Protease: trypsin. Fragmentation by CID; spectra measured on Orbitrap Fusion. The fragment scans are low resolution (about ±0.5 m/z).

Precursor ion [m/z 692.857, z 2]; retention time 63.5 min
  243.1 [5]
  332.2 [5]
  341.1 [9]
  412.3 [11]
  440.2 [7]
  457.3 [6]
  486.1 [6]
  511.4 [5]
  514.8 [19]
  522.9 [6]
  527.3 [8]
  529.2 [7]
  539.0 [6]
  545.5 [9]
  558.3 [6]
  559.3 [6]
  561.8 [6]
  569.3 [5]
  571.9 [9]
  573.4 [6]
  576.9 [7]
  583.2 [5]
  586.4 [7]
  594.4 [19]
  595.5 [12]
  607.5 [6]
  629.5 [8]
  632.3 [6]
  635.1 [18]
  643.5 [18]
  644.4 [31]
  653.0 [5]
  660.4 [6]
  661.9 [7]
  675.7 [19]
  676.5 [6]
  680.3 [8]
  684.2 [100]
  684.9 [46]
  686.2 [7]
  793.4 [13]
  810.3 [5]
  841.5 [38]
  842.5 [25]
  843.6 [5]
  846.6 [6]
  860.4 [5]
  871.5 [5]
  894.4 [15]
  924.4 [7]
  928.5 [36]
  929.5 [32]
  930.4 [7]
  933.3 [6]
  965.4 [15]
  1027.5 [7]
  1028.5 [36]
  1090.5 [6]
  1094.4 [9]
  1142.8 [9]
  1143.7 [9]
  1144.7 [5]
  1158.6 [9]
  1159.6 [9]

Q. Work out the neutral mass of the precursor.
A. 1383.699 Da, which is the difference m/z − 1.00728 multiplied by 2.

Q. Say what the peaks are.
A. b2 at 243.1 | y3 at 332.2 | b3-NH3 at 341.1 | y8-H2O++ at 412.3 | b4-NH3 at 440.2 | b4 at 457.3 | y10++ at 514.8 | b5-NH3 at 527.3 | y5 at 558.3 | y11++ at 571.9 | y6 at 629.5 | prec-H2O++ at 684.2 | b8-NH3 at 810.3 | y8 at 841.5 | y8 isotope at 842.5 | y9 at 928.5 | y10 at 1027.5 | y11 at 1142.8

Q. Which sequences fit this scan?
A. {"QNDVSPDALIANK": 0.99}

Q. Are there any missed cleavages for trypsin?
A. Zero.

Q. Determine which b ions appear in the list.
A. b2 and b4.

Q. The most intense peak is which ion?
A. The identity of the m/z 684.2 peak is prec-H2O++: the whole peptide after loss of water.

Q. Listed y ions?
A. y3, y5, y6, y8, y9, y10 and y11.